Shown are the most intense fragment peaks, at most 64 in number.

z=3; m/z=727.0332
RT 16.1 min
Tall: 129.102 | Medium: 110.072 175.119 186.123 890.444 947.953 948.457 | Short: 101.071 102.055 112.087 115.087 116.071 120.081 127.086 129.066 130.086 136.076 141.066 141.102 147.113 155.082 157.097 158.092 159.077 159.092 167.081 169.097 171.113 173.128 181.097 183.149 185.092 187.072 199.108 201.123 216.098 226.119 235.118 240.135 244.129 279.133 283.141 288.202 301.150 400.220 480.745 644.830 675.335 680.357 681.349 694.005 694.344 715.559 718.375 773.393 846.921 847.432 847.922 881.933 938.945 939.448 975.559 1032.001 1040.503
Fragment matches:
175.12 → y1+
480.75 → y7++
644.83 → y10++
680.36 → y11++
773.39 → y12++
846.92 → y13++
890.44 → y14++
947.95 → y15++
1040.50 → y17++
157.10 → b2+
400.22 → b4+
244.13 → b5++
158.09 → y1-NH3+
881.93 → y14-NH3++
938.95 → y15-H2O++
939.45 → y15-NH3++
1032.00 → y17-NH3++
129.10 → a2+
186.12 → internal GK
301.15 → internal GKD
102.06 → imm. E
112.09 → imm. R-NH3
120.08 → imm. F
159.09 → imm. W
948.46 → y15++ M+1
Shortlist:
1) VGKDSFWAKAEKEEENRR, probability 0.99
Elemental formula: C94H147N29O31 | Theoretical neutral mass: 2178.0818 Da | Error: -1.8 ppm | Matched intensity: 62% | Backbone bonds with an ion: 10 of 17 | Species: Homo sapiens | Precursor neutral mass: 2178.078 Da

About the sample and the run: Sample origin: Homo sapiens. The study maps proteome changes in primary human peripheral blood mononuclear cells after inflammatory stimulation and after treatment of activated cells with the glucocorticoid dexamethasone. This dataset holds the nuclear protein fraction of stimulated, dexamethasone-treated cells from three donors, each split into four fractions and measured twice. Sample conditions: material: peripheral blood mononuclear cells; treatment: inflammatory stimulation plus dexamethasone; extract: nuclear proteins; method: Q Exactive LC-MS/MS. The digestion used trypsin. The peptide ions were fragmented by HCD.